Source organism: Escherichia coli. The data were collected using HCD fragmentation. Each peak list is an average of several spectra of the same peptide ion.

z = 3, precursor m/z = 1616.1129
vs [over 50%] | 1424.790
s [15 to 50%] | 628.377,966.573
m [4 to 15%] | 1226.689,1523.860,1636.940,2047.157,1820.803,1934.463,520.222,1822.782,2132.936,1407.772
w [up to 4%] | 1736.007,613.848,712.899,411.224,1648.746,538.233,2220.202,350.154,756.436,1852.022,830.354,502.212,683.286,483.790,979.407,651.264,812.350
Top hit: FMSTAMFYPC[+57.0215]NYGYIN[+0.9840]HTLSLDGDPVDVLVPTPYPLQPGSVIR
How sure: about even, 45%
Close rivals: FMSTAMFYPC[+57.0215]N[+0.9840]YGYINHTLSLDGDPVDVLVPTPYPLQPGSVIR (about even, 45%)
Too few site-determining ions to place the modification firmly.
Protein: Inorganic pyrophosphatase (ppa, P0A7A9)
Location: 45-87
Matched peaks (top candidate): 350.154 int(AMF) | 411.224 int(PVDV) | 483.790 y9++ | 520.222 b5-H2O+ | 538.233 b5+ | 613.848 y11++ | 628.377 y6+ | 651.264 b6-H2O+ | 712.899 y13++ | 756.436 y7+ | 966.573 y9+ | 979.407 b8+ | 1226.689 y11+ | 1407.772 y13-NH3+ | 1424.790 y13+ | 1523.860 y14+ | 1636.940 y15+ | 1736.007 y16+ | 1934.463 y35++ | 2047.157 y19+